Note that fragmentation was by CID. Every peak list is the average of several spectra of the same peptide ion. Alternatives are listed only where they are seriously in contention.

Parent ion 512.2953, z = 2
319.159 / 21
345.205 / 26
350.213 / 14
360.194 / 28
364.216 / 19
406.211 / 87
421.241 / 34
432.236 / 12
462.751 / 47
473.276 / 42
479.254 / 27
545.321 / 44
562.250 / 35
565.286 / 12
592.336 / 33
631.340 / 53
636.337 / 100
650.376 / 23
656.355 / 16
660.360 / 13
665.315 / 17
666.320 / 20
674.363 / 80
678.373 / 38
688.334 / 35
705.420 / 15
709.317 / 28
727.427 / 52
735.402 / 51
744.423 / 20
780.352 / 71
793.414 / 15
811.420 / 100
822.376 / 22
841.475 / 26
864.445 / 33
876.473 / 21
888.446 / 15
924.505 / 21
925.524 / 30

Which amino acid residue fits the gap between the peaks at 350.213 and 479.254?
Taking the difference yields 129.041, in agreement with glutamate (E), residue mass 129.043.

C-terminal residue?
It is lysine (K).

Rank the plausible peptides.
VLHELIGDK, probability 99%

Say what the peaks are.
y3 at 319.16 | b3 at 350.21 | y7 2+ at 406.21 | y4 at 432.24 | y8 2+ at 462.75 | b4 at 479.25 | y5 at 545.32 | b5 at 592.34 | y6-H2O at 656.36 | y6 at 674.36 | b6 at 705.42 | b7-H2O at 744.42 | y7-H2O at 793.41 | y7 at 811.42 | y8 at 924.51

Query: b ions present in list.
b3, b4, b5 and b6.

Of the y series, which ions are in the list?
y3, y4, y5, y6, y7 and y8.

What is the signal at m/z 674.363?
The identity of the m/z 674.363 peak is y6: the last 6 residues (ELIGDK), charge 1+.